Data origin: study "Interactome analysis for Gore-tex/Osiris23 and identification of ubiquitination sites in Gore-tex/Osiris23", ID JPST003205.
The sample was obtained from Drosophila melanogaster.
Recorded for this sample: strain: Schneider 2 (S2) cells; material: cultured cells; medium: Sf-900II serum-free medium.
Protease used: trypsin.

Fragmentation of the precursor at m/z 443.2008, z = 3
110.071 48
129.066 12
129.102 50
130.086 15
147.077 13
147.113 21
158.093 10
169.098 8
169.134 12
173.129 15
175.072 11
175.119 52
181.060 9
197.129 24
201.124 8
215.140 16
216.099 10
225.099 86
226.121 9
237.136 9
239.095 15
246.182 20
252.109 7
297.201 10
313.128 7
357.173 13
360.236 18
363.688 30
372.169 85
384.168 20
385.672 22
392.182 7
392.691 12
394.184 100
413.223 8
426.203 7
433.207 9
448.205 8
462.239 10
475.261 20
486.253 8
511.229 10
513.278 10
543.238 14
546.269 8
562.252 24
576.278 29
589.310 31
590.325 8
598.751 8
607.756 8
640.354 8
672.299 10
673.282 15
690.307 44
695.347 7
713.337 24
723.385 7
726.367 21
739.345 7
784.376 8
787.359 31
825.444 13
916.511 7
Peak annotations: 175.12 y1, 462.24 y4, 576.28 y5, 713.34 y6, 357.17 y6^2, 784.38 y7, 392.69 y7^2, 543.24 y10^2, 607.76 y11^2, 158.09 y1-NH3, 448.21 y8-H2O^2, 598.75 y11-H2O^2, 215.14 a2, 110.07 imm H
Proposed sequence: IEGDEAHNEASR, 0.99
Calculated mass: 1326.5800 Da | Protein match: DNA-directed RNA polymerases I, II, and III subunit RPABC3 (Polr2H, Q9VNZ3) | Location: 99-110 | Taxon: Drosophila melanogaster | Neutral mass: 1326.581 Da | Residues the ladder does not order: G3-E5, E9-S11